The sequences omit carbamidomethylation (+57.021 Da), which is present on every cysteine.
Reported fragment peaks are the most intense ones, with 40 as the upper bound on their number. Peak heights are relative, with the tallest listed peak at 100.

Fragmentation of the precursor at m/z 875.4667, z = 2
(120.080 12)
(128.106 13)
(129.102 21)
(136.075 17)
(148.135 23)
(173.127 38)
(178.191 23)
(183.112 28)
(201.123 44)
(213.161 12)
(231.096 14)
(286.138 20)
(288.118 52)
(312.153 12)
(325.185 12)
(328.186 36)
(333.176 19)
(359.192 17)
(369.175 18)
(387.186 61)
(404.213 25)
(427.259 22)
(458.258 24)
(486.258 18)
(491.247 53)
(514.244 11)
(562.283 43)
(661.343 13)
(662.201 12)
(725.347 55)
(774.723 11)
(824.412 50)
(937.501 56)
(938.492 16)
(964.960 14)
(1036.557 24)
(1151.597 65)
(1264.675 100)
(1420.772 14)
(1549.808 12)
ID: VTEGVLDVIVYASAADK - near certain, 99%
PTMs: none
Chemical formula: C78H128N18O27
Calculated mass: 1748.9196 Da
Precursor error: -0.4 ppm
Bonds covered: 13 of 16
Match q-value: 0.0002
Neutral mass: 1748.919 Da
Residues the ladder does not order: V1-T2, A15-K17
Identified fragments:
y1-H2O: 129.102
imm. Y: 136.075
a2: 173.127
b2-H2O: 183.112
b2: 201.123
int(VL): 213.161
int(TE): 231.096
int(EGV): 286.138
int(TEG): 288.118
b3-H2O: 312.153
int(VLD): 328.186
y3: 333.176
a4: 359.192
b4-H2O: 369.175
b4: 387.186
y4: 404.213
a5: 458.258
b5: 486.258
y5: 491.247
y6: 562.283
y7: 725.347
y8: 824.412
y9: 937.501
y10: 1036.557
y11: 1151.597
y12: 1264.675
y14: 1420.772
y15: 1549.808

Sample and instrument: Digest: trypsin. Instrument used: Orbitrap Fusion Lumos.